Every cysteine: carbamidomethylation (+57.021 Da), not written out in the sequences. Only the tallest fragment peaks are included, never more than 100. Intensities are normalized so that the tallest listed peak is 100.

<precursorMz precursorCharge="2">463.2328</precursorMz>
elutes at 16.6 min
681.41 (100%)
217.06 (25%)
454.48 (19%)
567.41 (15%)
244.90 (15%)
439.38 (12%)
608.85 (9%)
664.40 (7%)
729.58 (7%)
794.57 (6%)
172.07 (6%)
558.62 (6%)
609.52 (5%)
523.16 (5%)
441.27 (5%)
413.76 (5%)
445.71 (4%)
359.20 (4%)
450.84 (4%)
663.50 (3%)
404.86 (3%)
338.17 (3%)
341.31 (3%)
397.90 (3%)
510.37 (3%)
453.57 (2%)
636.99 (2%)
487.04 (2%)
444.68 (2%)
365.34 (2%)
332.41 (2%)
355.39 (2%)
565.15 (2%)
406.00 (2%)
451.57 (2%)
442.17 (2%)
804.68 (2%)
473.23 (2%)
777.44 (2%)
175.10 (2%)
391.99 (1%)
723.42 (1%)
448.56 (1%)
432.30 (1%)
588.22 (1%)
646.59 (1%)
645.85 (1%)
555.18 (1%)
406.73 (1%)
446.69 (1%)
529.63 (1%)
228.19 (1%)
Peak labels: 217.06 [a(2)]; 244.90 [b(2)]; 338.17 [y(2)]; 359.20 [b(3)]; 397.90 [y(7)(2+)]; 439.38 [y(3)]; 454.48 [p-18(2+)]; 510.37 [y(4)]; 567.41 [y(5)]; 663.50 [y(6)-18]; 664.40 [y(6)-17]; 681.41 [y(6)]; 794.57 [y(7)]
Match: MINGATYR
Match confidence: 99%
Modifications: none | Molecular formula: C39H64N12O12S | Calculated mass: 924.4487 Da | Precursor error: +2.5 ppm | Explained intensity: 68% | Order taken from the database: Y7-R8

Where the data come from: Experimental condition: organism: Thraustochytrium sp; strain: ATCC 26185; material: cells; treatment: NaCl 0 g/L. Proteolytic enzyme: trypsin. Fragmentation was carried out by CID. Expect fragment mass errors of up to 0.5 m/z.